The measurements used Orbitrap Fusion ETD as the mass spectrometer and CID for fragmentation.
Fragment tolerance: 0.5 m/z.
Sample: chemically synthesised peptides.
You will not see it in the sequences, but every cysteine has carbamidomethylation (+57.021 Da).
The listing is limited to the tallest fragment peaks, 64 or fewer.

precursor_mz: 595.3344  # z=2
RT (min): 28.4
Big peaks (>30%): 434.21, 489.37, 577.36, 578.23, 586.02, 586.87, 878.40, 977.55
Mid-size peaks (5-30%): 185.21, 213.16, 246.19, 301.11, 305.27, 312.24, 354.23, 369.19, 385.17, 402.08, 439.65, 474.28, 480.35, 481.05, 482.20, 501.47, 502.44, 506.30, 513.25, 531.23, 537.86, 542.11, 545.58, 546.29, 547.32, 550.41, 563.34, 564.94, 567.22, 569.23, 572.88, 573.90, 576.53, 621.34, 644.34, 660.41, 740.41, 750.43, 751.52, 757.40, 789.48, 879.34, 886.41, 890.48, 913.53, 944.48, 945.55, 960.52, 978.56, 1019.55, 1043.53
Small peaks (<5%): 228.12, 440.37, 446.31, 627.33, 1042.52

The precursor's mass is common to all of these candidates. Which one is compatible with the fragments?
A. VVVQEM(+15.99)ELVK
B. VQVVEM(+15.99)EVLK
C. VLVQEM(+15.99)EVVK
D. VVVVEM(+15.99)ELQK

Which one? C, VLVQEM(+15.99)EVVK.

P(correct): 0.99
Fragment ions:
- y8++, 489.37
- precursor-H2O++, 586.02
- y7, 878.40
- y8, 977.55
- y6, 750.43
- b2, 213.16
- b9, 1043.53
- y8 M+1, 978.56
- b5, 569.23
- y7 M+1, 879.34
- a2, 185.21
- b8, 944.48
- y5, 621.34
- y7++, 439.65
- b3, 312.24
- y8-NH3, 960.52
- y4, 474.28
- b8 M+1, 945.55
- y2, 246.19
- y6 M+1, 751.52
- b4, 440.37
- y2-H2O, 228.12